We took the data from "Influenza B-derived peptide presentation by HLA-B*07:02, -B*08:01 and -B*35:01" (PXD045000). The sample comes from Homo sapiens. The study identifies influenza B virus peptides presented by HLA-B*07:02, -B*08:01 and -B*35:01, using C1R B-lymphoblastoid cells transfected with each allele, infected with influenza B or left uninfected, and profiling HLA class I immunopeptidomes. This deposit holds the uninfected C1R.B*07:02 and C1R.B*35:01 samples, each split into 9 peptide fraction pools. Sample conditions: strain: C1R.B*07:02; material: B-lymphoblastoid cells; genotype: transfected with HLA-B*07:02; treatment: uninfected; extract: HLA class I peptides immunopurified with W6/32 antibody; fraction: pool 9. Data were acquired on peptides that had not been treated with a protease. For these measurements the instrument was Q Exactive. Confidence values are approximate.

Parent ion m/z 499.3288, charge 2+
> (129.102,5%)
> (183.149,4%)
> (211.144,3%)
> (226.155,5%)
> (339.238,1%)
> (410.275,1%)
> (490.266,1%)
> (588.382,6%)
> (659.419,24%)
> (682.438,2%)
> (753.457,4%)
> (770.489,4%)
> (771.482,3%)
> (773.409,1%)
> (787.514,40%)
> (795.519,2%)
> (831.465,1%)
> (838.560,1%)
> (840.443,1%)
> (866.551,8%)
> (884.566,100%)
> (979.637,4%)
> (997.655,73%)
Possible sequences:
1. LPKATRKAL [0.99]
Modified residues: none | Chemical formula: C45H84N14O11 | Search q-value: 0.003 | Precursor neutral mass: 996.643 Da
Fragment annotation:
mz,ion
884.57,y8
997.66,parent
787.51,y7
659.42,y6
866.55,b8
588.38,y5
226.16,int(PK)
770.49,y7-NH3
183.15,a2
211.14,b2
795.52,b7
682.44,int(PKATRK)
339.24,b3
410.28,b4
838.56,a8